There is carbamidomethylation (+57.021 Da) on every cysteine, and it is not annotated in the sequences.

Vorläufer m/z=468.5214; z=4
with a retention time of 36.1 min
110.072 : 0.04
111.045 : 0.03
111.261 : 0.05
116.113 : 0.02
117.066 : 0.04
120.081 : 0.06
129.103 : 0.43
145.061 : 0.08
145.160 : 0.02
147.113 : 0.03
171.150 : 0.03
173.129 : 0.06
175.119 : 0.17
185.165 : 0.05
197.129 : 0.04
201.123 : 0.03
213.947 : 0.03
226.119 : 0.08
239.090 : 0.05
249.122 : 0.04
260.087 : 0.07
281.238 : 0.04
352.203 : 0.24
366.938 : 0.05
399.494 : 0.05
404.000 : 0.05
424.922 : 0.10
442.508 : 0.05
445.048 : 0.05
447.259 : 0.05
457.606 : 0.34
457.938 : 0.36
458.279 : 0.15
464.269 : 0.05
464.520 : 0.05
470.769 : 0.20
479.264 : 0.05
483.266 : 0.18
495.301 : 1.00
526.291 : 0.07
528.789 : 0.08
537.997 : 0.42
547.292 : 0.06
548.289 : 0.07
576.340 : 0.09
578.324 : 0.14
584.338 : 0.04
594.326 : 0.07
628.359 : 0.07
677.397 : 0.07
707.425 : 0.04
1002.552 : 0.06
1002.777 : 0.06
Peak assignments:
175.119: y1 +R
547.292: y4 +PFQ
352.203: y5^2 +R
457.606: y11^3
495.301: y12^3 +I
537.997: y13^3 +K
576.340: y14^3 +D
145.061: b2 +SG
260.087: b3 +D
528.789: y8-NH3^2
578.324: y9-NH3^2
677.397: y11-NH3^2
117.066: a2
464.269: prec-NH3^4
120.081: imm F
457.938: y11^3+i
464.520: prec-NH3^4+i
First choice: SGDKIVVVVRDRPFQR
How sure: very likely, 90%
Molecular formula: C82H139N27O23
Theoretical neutral mass: 1870.0537 Da
Mass error: +1.5 ppm
Bonds covered: 7 of 15
Protein: Syntenin-2 (SDCBP2, Q9H190)
Residues: 176-191
Neutral mass: 1870.056 Da

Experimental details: The sample was obtained from Homo sapiens. Which fragmentation method? HCD.